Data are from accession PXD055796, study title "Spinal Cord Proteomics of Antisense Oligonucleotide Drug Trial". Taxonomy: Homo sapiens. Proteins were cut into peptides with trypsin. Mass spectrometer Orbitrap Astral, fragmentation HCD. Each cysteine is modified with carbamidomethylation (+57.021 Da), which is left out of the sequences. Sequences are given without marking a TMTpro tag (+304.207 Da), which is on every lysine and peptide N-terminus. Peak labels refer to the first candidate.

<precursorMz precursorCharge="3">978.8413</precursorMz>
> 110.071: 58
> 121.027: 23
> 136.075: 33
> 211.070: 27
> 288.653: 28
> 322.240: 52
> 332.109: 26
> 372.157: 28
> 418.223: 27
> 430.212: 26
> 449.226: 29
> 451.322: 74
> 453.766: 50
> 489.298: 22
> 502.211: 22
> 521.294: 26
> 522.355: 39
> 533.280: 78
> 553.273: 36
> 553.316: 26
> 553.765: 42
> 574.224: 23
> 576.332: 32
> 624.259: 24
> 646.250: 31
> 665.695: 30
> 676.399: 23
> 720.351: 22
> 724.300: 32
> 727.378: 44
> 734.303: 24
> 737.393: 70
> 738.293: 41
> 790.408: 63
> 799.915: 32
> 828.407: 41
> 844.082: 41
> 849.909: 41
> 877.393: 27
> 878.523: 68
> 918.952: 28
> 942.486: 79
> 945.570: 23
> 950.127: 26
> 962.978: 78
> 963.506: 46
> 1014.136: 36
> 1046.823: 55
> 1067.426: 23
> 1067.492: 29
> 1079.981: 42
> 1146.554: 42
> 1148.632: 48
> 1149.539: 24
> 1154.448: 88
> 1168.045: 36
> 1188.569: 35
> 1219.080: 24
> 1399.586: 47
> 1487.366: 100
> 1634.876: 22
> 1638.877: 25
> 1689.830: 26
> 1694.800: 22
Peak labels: 451.322 = y_1 | 522.355 = y_2 | 878.523 = y_5 | 737.393 = y_10^2 | 521.294 = b_2 | 799.915 = b_12^2 | 828.407 = b_13^2 | 1148.632 = y_7-NH3 | 110.071 = imm H
Assignment: ESEEVDLNAGLHGNWTLENAK
Confidence: 0.45
Neutral mass: 2933.502 Da